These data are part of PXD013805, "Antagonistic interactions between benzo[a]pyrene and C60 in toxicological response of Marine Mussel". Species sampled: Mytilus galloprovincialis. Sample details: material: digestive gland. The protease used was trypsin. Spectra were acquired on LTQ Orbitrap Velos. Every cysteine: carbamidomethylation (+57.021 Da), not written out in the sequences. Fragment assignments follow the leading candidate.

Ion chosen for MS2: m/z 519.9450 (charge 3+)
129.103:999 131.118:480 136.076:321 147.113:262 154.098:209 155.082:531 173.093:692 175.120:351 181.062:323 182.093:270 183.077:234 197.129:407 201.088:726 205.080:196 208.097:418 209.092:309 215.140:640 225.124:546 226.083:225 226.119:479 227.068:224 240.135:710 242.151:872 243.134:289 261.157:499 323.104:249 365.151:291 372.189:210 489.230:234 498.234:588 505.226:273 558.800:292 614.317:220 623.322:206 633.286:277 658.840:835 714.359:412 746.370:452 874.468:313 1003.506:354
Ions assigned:
| m/z | ion |
|---|---|
| 147.113 | y1 +K |
| 261.157 | y2 +N |
| 505.226 | y4 +DE |
| 633.286 | y5 +Q |
| 746.370 | y6 +L |
| 874.468 | y7 +K |
| 1003.506 | y8 +E |
| 558.800 | y9(2+) +I |
| 623.322 | y10(2+) +E |
| 658.840 | y11(2+) +A |
| 242.151 | b2 +LQ |
| 129.103 | y1-H2O |
| 372.189 | y3-H2O |
| 614.317 | y10-H2O(2+) |
| 714.359 | y12-NH3(2+) |
| 225.124 | b2-NH3 |
Shortlist: {"LQAEIEKLQDENK": "very high"}
Modified residues: none; Elemental formula: C66H112N18O25; Calculated monoisotopic mass: 1556.8046 Da; Share of listed intensity explained: 43%; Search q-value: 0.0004